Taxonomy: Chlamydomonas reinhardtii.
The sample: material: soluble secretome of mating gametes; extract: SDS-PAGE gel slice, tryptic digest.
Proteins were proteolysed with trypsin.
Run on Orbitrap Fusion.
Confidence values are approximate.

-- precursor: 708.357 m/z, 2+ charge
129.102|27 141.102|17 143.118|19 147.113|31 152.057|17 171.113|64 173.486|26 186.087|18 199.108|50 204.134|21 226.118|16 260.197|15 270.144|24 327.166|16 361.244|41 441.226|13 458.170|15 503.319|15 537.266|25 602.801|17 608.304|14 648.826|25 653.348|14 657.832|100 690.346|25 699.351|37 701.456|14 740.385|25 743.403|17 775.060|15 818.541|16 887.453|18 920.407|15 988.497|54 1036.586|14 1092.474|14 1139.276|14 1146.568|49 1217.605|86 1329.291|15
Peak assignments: y1 (147.113), y2 (260.197), y3 (361.244), y5 (653.348), y6 (740.385), y7 (887.453), y8 (988.497), y10 (1146.568), y11 (1217.605), y12^2 (657.832), b2 (199.108), b3 (270.144), b4 (327.166), y1-H2O (129.102), y12-H2O^2 (648.826), a2 (171.113), parent-H2O^2 (699.351), internal PAG (226.118)
Call: TPAGTTFSYETLK
How sure: almost certain
Intensity explained: 65% | Protein: alanine--glyoxylate transaminase (CHLRE_06g294650v5, A8JFJ2) | Protein positions: 161-173 | Observed mass: 1414.699 Da